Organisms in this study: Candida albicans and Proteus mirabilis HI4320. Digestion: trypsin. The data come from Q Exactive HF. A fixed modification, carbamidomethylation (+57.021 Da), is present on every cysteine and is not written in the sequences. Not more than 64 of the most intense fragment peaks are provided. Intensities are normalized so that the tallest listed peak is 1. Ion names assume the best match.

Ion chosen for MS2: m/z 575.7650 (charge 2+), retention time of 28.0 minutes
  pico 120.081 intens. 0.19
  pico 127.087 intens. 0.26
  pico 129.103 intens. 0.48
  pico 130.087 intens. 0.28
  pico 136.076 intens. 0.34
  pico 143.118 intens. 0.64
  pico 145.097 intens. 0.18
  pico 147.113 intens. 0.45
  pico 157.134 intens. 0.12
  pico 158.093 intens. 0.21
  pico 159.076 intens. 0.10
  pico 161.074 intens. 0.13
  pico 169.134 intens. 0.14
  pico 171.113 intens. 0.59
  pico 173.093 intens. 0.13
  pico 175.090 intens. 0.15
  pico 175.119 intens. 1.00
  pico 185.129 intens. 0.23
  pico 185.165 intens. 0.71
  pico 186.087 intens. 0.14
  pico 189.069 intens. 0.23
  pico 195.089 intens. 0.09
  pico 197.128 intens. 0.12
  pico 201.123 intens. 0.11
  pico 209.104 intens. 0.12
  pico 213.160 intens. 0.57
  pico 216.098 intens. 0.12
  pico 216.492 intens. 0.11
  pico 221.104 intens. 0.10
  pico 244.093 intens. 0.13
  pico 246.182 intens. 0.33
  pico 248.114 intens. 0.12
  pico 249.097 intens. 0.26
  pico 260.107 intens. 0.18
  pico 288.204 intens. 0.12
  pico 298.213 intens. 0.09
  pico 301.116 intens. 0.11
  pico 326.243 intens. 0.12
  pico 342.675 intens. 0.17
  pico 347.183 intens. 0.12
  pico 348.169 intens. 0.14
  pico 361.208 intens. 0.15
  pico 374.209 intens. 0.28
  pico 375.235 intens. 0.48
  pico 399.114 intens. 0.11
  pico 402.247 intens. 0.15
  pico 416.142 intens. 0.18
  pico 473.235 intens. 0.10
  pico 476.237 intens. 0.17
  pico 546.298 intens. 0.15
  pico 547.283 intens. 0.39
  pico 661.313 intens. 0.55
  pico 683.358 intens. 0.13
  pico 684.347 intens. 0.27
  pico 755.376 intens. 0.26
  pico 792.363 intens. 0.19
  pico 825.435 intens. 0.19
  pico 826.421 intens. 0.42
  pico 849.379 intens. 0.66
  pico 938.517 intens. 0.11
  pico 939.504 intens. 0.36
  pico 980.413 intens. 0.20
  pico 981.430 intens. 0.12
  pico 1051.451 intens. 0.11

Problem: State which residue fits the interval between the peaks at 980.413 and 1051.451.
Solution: Spacing 71.038 -> alanine (A), residue mass 71.037.

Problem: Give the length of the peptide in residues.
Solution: A total of 11 residues.

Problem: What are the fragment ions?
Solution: 147.113: y1, 246.182: y2, 361.208: y3, 476.237: y4, 661.313: y6, 792.363: y7, 849.379: y8, 980.413: y9, 1051.451: y10, 171.113: b2, 129.103: y1-H2O, 130.087: y1-NH3, 143.118: a2, 260.107: AMG internal, 301.116: GQD internal, 416.142: GQDD internal

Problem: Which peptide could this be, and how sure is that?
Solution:
1. VAMGMGQDDVK, probability 99%

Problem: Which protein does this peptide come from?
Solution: 3-octaprenyl-4-hydroxybenzoate carboxy-lyase (ubiD, B4EWD9, Proteus mirabilis), residues 70 to 80.